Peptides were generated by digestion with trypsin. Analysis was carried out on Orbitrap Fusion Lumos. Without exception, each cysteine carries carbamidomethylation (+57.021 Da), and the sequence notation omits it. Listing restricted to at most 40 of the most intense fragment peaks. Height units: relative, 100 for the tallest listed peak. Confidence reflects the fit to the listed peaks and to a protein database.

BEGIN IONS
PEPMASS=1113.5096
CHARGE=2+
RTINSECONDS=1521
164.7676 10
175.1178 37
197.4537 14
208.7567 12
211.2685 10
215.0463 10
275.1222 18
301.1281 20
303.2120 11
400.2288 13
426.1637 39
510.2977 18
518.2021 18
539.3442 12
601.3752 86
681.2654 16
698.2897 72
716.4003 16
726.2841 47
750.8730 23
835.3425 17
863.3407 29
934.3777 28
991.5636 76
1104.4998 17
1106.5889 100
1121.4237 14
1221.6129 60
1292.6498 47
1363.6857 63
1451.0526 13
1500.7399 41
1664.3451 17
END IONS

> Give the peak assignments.
175.1178: y(1)+ +R | 303.2120: y(2)+ +K | 601.3752: y(5)+ +AIN | 716.4003: y(6)+ +D | 991.5636: y(8)+ +KF | 1106.5889: y(9)+ +D | 1221.6129: y(10)+ +N[Deamidated] | 1292.6498: y(11)+ +A | 1363.6857: y(12)+ +A | 1500.7399: y(13)+ +H | 750.8730: y(13)++ | 426.1637: b(3)+ +YFD | 726.2841: b(5)+ +YH | 863.3407: b(6)+ +H | 934.3777: b(7)+ +A | 400.2288: y(3)-NH3+ | 698.2897: a(5)+ | 835.3425: a(6)+ | 1104.4998: parent-H2O++ | 275.1222: internal HH | 301.1281: internal YH

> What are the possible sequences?
YFDYHHAAN[Deamidated]DKFDAINKR
Confidence: almost certain

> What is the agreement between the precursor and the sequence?
The theoretical value, m/z 1113.5218, yields a relative error of -10.9 ppm.

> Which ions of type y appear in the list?
y1, y2, y5, y6, y8, y9, y10, y11, y12 and y13.

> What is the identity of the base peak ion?
The annotation at m/z 1106.5889 is y(9)+, which stands for the last 9 residues (DKFDAINKR), charge 1+.

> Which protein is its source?
Carboxypeptidase Q (Fjoh_3518, A5FE42), residues 419 to 436.